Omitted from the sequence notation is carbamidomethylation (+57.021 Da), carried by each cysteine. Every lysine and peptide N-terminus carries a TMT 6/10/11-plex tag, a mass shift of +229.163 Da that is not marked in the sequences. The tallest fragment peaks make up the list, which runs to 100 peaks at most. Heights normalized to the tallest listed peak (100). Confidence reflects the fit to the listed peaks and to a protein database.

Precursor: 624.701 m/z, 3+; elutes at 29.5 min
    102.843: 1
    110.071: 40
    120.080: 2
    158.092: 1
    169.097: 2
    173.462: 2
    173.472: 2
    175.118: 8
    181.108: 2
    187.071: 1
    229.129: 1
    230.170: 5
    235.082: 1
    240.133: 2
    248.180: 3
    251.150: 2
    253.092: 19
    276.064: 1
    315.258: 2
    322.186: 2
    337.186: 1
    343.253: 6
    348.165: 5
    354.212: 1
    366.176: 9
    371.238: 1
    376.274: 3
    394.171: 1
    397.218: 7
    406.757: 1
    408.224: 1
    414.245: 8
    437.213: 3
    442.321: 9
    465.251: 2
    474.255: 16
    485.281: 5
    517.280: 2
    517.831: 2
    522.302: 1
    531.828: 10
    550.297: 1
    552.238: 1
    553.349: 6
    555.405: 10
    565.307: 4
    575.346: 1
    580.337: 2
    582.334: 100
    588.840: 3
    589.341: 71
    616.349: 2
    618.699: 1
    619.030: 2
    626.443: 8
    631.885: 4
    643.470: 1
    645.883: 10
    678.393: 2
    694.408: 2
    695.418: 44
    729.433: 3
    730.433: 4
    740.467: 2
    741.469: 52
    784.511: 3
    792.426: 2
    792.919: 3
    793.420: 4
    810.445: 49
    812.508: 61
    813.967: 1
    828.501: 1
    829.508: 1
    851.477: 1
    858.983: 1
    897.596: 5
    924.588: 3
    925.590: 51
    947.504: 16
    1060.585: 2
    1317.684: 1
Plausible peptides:
1. LVLADALHDLPAPAAR - very strong
Share of listed intensity explained: 90% | Backbone bonds with an ion: 14 of 15 | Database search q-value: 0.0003 | Protein: Methyltransferase-like protein (CTHT_0042840, G0SAM8) | Species: Chaetomium thermophilum | Precursor neutral mass: 1871.081 Da | Residues the ladder does not order: P13-A14
Peak annotations: 582.33 -> y6 | 589.34 -> b9(2+) | 812.51 -> b6 | 741.47 -> b5 | 925.59 -> b7 | 810.45 -> y8 | 695.42 -> y7 | 110.07 -> imm H | 253.09 -> internal HD | 474.26 -> y9(2+) | 947.50 -> y9 | 555.41 -> b3 | 531.83 -> b8(2+) | 645.88 -> b10(2+) | 442.32 -> b2 | 366.18 -> internal LHD | 175.12 -> y1 | 626.44 -> b4 | 414.25 -> y4 | 397.22 -> y4-NH3 | 343.25 -> b1 | 230.17 -> tag ion | 897.60 -> a7 | 485.28 -> y5 | 793.42 -> y8-NH3 | 565.31 -> y6-NH3 | 437.21 -> internal DALH | 784.51 -> a6 | 580.34 -> b9-H2O(2+) | 619.03 -> p-NH3(3+) | 169.10 -> internal PA | 792.43 -> y8-H2O | 240.13 -> internal APA | 694.41 -> b11(2+) | 251.15 -> internal LH | 465.25 -> y9-H2O(2+) | 315.26 -> a1 | 678.39 -> y7-NH3 | 1060.59 -> y10 | 322.19 -> internal ALH | 187.07 -> internal AD | 337.19 -> internal PAPA | 618.70 -> p-H2O(3+) | 158.09 -> y1-NH3 | 229.13 -> y2-NH3 | 408.22 -> internal PAPAA | 813.97 -> b14(2+) | 1317.68 -> y13

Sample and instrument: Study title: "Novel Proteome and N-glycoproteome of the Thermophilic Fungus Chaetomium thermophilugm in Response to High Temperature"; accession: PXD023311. In terms of species, the sample is from Thermochaetoides thermophila. The sample: strain: CGMCC 3.17990; material: mycelium; medium: CCM medium; time: 3 days growth; temperature: 30, 50 and 55 °C mixed in one TMT set; fraction: 11. The protein sample was treated with trypsin for digestion. Mass spectrometer Q Exactive Plus, fragmentation HCD.